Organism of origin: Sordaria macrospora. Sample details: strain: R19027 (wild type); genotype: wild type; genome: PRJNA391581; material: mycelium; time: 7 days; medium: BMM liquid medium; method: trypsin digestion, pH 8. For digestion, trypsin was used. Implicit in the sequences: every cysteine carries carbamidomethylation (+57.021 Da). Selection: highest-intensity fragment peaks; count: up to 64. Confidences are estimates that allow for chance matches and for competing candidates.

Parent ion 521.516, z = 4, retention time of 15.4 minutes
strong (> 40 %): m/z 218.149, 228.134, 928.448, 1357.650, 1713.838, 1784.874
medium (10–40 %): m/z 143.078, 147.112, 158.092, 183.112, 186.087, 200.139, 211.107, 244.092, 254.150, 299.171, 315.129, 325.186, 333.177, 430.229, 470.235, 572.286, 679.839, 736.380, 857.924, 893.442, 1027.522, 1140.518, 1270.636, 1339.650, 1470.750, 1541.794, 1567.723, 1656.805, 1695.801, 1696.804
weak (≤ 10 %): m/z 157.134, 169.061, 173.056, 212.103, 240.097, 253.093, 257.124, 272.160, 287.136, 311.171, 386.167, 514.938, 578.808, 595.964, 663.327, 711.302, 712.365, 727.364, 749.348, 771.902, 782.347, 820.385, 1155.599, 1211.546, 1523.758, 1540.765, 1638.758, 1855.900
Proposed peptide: LNAAGDAISDKVSENKHDAK - near certain
Theoretical neutral mass: 2082.0342 Da
Matched intensity: 59%
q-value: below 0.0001
Measured neutral mass: 2082.035 Da
Assignments:
- y1, 147.11
- internal-NA-CO, 158.09
- internal-GD, 173.06
- internal-NA, 186.09
- a2, 200.14
- b2-NH3, 211.11
- y2, 218.15
- b2, 228.13
- internal-EN, 244.09
- internal-HD, 253.09
- internal-AIS-H2O, 254.15
- internal-NAA, 257.12
- internal-AIS, 272.16
- b3, 299.17
- internal-AAGD, 315.13
- y3, 333.18
- internal-SDKV, 430.23
- y4, 470.24
- y6, 712.37
- y13-NH3^2, 727.36
- y9, 1027.52
- b12, 1155.60
- y11, 1270.64
- y12-H2O, 1339.65
- y13, 1470.75
- y14, 1541.79
- y15, 1656.81
- y16-NH3, 1696.80
- y16, 1713.84
- y17, 1784.87
- y18, 1855.90